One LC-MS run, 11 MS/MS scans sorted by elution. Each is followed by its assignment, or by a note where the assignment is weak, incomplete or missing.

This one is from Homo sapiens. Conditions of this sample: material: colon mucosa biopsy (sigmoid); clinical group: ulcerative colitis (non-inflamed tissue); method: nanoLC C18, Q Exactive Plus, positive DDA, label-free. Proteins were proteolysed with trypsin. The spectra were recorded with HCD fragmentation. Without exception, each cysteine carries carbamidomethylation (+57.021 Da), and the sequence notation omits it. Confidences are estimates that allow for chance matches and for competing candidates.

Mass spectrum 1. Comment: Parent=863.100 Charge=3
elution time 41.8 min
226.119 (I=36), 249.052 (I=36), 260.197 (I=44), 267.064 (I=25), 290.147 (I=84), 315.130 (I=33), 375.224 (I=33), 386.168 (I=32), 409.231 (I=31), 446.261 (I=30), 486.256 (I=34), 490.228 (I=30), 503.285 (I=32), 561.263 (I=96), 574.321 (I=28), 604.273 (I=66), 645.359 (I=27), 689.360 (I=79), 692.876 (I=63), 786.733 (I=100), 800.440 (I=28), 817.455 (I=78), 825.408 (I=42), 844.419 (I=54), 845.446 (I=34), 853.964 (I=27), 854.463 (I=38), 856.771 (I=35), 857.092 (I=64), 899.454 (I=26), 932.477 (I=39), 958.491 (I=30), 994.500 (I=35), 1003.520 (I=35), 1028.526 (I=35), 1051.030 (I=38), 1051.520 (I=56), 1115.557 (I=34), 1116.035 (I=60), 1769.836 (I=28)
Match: LDKENALDRAEQAEADKKAAEDR selected as M+1, good
Assigned peaks: 786.733 y(21)³⁺, 561.263 y(5), 290.147 y(2), 689.360 y(6), 817.455 y(7), 857.092 prec-NH3³⁺, 844.419 y(15)²⁺, 932.477 y(8), 1051.030 y(19)²⁺, 1003.520 y(9), 856.771 prec-H2O³⁺, 1115.557 y(20)²⁺, 486.256 b(4), 315.130 internal-ENA, 409.231 y(7)²⁺, 490.228 y(4), 958.491 y(17)²⁺, 800.440 y(7)-NH3, 1769.836 b(16), 899.454 b(8)

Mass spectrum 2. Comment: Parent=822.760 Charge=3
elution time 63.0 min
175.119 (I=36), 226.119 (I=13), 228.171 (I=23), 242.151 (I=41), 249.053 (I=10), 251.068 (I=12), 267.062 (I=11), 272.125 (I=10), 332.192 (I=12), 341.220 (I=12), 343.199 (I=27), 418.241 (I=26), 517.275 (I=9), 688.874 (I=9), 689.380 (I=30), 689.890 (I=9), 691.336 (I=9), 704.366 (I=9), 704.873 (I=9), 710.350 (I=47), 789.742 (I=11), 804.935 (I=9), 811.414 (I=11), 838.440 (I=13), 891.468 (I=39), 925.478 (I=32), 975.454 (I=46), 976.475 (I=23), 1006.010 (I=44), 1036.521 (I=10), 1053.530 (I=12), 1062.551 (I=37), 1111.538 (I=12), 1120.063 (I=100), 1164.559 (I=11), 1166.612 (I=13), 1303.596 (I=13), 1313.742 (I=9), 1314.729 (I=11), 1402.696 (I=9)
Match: VKDINDNRPTFLQSKYEGSVR, firm
Assigned peaks: 1120.063 y(19)²⁺, 710.350 y(6), 1006.010 y(17)²⁺, 242.151 internal-LQ, 891.468 y(15)²⁺, 1062.551 y(18)²⁺, 175.119 y(1), 925.478 y(8), 343.199 b(3), 418.241 y(4), 228.171 b(2), 1166.612 y(10), 838.440 y(7), 1053.530 y(9), 1111.538 y(19)-NH3²⁺, 789.742 y(20)³⁺, 1036.521 y(9)-NH3

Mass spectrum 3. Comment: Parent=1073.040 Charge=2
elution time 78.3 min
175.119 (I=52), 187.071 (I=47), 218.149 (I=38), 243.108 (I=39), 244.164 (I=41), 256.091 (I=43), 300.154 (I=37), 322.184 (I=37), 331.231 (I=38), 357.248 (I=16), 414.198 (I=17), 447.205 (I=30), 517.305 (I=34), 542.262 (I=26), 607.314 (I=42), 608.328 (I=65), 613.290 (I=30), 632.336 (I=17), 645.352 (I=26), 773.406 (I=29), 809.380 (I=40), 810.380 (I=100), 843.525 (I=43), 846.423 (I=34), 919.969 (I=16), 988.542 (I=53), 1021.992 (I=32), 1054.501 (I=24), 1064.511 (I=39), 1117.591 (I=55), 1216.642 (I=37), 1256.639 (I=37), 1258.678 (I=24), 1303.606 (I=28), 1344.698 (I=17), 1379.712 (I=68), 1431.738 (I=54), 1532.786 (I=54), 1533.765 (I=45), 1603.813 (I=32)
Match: DALNQATSQVESKQNAELAK, firm
Assigned peaks: 1117.591 y(10), 1431.738 y(13), 1532.786 y(14), 988.542 y(9), 187.071 b(2), 243.108 internal-NQ, 1064.511 prec-NH3²⁺, 218.149 y(2), 331.231 y(3), 300.154 b(3), 1216.642 y(11), 1603.813 y(15), 613.290 b(6), 773.406 y(7), 645.352 y(6), 542.262 b(5), 1344.698 y(12), 414.198 b(4)

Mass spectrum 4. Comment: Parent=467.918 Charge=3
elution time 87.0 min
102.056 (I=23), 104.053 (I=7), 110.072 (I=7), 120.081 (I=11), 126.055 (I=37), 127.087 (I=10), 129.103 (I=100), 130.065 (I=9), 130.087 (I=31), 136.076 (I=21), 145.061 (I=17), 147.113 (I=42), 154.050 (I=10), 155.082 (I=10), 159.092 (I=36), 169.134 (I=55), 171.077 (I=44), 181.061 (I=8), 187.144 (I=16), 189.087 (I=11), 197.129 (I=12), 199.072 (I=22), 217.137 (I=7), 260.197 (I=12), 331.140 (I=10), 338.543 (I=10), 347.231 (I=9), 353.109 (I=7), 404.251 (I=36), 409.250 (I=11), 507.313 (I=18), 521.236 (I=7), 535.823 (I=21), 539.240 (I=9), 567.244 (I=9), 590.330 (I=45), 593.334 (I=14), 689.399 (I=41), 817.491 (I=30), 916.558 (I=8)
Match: ESN(deam)GPVKVWGSIK, firm
Assigned peaks: 129.103 y(1)-H2O, 169.134 internal-PV-CO, 590.330 y(5), 147.113 y(1), 689.399 y(6), 159.092 imm(W), 404.251 y(4), 130.087 y(1)-NH3, 817.491 y(7), 102.056 a(1), 199.072 b(2)-H2O, 535.823 y(10)²⁺, 507.313 y(9)²⁺, 145.061 internal-GS, 593.334 y(11)²⁺, 260.197 y(2), 197.129 internal-PV, 189.087 a(2), 409.250 y(7)²⁺, 127.087 internal-GP-CO, 331.140 internal-WGS, 155.082 internal-GP, 567.244 b(6)-H2O, 347.231 y(3), 916.558 y(8)

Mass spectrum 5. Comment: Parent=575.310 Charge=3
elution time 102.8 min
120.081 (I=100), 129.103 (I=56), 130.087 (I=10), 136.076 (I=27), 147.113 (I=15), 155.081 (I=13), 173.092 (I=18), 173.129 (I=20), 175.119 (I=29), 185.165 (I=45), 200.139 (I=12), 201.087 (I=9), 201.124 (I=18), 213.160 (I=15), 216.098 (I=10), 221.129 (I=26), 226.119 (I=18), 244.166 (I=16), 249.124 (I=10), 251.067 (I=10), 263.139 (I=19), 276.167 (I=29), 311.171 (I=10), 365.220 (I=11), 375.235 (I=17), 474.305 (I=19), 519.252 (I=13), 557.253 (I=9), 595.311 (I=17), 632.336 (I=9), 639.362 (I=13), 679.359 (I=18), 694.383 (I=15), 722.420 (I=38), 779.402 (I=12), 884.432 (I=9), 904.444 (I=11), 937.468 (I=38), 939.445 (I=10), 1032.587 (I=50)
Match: EAFTNKPNVFTVVTR selected as M+1, good
Assigned peaks: 120.081 imm(F), 1032.587 y(9), 722.420 y(6), 175.119 y(1), 276.167 y(2), 474.305 y(4), 173.092 a(2), 375.235 y(3), 311.171 internal-PNV, 201.087 b(2), 884.432 b(8)-H2O

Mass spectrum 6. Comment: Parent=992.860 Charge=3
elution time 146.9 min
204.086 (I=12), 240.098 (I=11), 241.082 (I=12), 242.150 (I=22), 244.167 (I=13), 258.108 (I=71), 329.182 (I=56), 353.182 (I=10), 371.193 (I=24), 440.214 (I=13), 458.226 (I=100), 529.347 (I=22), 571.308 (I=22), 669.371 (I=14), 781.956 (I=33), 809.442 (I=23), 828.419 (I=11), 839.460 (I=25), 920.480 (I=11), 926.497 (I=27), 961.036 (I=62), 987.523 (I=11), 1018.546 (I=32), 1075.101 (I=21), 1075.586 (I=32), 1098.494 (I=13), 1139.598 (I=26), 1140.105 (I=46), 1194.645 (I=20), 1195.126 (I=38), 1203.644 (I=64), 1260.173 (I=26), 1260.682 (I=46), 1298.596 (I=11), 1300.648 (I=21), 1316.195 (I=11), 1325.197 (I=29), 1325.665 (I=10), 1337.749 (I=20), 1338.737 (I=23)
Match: SIQEIQELDKDDESLRKYKEALLGR, good
Assigned peaks: 458.226 b(4), 258.108 internal-QE, 1203.644 y(20)²⁺, 961.036 y(16)²⁺, 329.182 b(3), 1140.105 y(19)²⁺ isotope, 1260.682 y(21)²⁺ isotope, 1195.126 y(20)-NH3²⁺, 781.956 y(13)²⁺, 1018.546 y(17)²⁺, 1260.173 y(21)²⁺, 1139.598 y(19)²⁺, 839.460 y(14)²⁺, 371.193 internal-IQE, 529.347 y(5), 571.308 b(5), 242.150 internal-IQ, 1075.101 y(18)²⁺, 1194.645 y(20)-H2O²⁺, 440.214 b(4)-H2O, 240.098 internal-QE-H2O, 1316.195 y(22)-NH3²⁺, 828.419 b(7), 353.182 internal-IQE-H2O

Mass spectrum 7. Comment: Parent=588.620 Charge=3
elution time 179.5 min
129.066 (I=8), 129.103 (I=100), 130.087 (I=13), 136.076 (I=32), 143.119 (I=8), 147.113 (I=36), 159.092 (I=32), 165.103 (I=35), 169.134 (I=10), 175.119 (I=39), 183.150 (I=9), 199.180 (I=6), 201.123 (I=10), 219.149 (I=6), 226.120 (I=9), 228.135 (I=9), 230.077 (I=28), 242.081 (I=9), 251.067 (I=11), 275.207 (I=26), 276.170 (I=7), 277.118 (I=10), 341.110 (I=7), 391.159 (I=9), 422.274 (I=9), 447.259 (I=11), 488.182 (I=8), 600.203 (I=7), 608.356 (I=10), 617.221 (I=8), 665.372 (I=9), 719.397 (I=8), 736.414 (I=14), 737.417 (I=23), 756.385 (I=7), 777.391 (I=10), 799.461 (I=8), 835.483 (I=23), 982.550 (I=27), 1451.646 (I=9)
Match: FQ(deam)DNFEFVQWFKK, fair or FQDN(deam)FEFVQWFKK, speculative
The site of the modification is ambiguous.
Assigned peaks (first sequence): 129.103 y(1)-H2O, 147.113 y(1), 159.092 imm(W), 982.550 y(7), 275.207 y(2), 835.483 y(6), 736.414 y(5), 130.087 y(1)-NH3, 608.356 y(4), 277.118 b(2), 422.274 y(3), 391.159 internal-NFE, 719.397 y(5)-NH3, 488.182 b(4)-H2O

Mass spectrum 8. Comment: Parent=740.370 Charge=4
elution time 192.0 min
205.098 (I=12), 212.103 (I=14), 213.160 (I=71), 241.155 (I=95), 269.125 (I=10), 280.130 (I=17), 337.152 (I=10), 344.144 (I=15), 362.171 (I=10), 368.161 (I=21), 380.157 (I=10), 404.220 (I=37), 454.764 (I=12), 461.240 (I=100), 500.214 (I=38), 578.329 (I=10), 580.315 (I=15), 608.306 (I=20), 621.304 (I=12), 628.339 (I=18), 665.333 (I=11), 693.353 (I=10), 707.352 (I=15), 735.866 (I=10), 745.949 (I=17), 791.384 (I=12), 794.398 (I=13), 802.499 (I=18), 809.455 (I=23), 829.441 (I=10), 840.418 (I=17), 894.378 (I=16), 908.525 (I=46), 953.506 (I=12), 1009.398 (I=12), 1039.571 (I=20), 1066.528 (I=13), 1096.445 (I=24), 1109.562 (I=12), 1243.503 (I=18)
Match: QGTQYTFSSIEREEYGKLFDFVNAK selected as M+1, tentative
Assigned peaks: 840.418 y(7), 707.352 y(12)-NH3²⁺, 1066.528 y(18)²⁺, 953.506 y(8), 735.866 prec-NH3⁴⁺, 578.329 y(5), 269.125 b(3)-H2O, 693.353 y(6)

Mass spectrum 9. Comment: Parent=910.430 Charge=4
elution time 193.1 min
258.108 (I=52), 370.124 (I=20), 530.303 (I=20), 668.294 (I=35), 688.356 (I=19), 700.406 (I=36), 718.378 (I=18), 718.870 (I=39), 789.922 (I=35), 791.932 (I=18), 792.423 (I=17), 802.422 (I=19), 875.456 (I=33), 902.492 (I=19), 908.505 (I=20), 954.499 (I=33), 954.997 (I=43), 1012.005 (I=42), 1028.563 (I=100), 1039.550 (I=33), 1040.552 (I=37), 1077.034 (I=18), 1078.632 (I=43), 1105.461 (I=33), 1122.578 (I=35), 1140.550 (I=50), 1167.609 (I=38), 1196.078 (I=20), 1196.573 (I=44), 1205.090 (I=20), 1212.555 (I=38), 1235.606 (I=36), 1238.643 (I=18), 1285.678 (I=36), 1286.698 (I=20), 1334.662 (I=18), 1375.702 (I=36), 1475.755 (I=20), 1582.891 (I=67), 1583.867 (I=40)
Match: QEELDAMTQALQ(deam)EQDSAFGAVHAQMHAAVGQLGR, tentative or QEELDAMTQALQEQDSAFGAVHAQMHAAVGQLGR selected as M+1, speculative or QEELDAMTQ(deam)ALQEQDSAFGAVHAQMHAAVGQLGR, speculative or QEELDAMTQALQEQ(deam)DSAFGAVHAQMHAAVGQLGR, speculative
Assigned peaks (first sequence): 258.108 b(2), 1140.550 y(22)²⁺, 1196.573 y(23)-NH3²⁺, 954.997 y(19)²⁺ isotope, 1012.005 y(20)²⁺, 1167.609 y(11), 1212.555 b(11)-H2O, 1040.552 y(10) isotope, 1375.702 y(13), 700.406 y(7), 668.294 b(6)-H2O, 954.499 y(19)²⁺, 875.456 y(17)²⁺, 1039.550 y(10), 370.124 b(3)-NH3, 1196.078 y(23)-H2O²⁺, 530.303 y(5), 1205.090 y(23)²⁺, 908.505 y(9), 688.356 y(13)²⁺, 1238.643 y(12)

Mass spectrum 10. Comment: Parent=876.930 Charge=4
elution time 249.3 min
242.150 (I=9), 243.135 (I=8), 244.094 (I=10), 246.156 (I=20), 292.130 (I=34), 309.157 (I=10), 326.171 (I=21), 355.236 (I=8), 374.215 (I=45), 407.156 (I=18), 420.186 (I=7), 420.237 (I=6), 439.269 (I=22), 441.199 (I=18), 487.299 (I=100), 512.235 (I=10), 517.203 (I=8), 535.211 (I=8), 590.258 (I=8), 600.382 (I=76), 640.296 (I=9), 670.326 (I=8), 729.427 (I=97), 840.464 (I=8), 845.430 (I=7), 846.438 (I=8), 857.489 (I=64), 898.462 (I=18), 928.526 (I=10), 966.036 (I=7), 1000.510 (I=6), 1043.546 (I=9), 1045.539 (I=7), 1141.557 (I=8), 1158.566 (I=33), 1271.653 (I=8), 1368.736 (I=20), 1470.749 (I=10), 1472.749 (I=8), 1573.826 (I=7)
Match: AGYQDMPEYENFKHLLQAPLDDAQEILQAR selected as M+1, good
Assigned peaks: 487.299 y(4), 729.427 y(6), 600.382 y(5), 857.489 y(7), 374.215 y(3), 292.130 b(3), 1158.566 y(10), 326.171 internal-PLD, 1368.736 y(12), 246.156 y(2), 407.156 internal-YQD, 441.199 internal-PLDD, 928.526 y(8), 512.235 internal-PLDDA, 244.094 internal-QD, 1043.546 y(9), 242.150 internal-LQ, 640.296 internal-PLDDAQ, 840.464 y(7)-NH3, 1271.653 y(11), 243.135 internal-EI, 535.211 b(5), 355.236 internal-LLQ, 1141.557 y(10)-NH3, 517.203 b(5)-H2O, 966.036 y(17)²⁺, 420.186 b(4), 420.237 y(7)-H2O²⁺

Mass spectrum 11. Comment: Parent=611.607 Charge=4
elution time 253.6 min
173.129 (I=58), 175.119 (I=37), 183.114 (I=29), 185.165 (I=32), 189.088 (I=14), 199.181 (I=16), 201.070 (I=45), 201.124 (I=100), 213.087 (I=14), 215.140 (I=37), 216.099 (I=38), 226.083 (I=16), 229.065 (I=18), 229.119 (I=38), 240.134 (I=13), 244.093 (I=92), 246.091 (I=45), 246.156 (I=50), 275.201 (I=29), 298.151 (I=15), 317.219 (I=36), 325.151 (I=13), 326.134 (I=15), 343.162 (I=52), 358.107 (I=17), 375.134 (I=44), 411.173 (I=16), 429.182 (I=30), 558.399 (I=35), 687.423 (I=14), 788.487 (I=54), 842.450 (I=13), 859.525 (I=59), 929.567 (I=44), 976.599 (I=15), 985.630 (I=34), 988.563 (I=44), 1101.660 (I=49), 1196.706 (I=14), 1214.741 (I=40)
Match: MNEVISLWKKLLEATELKGIK, good
Assigned peaks: 859.525 y(8), 788.487 y(7), 343.162 internal-NEV, 1101.660 y(10), 246.091 b(2), 988.563 y(9), 375.134 b(3), 1214.741 y(11), 317.219 y(3), 558.399 y(5), 229.065 b(2)-NH3, 358.107 b(3)-NH3, 976.599 y(17)-H2O²⁺, 325.151 internal-NEV-H2O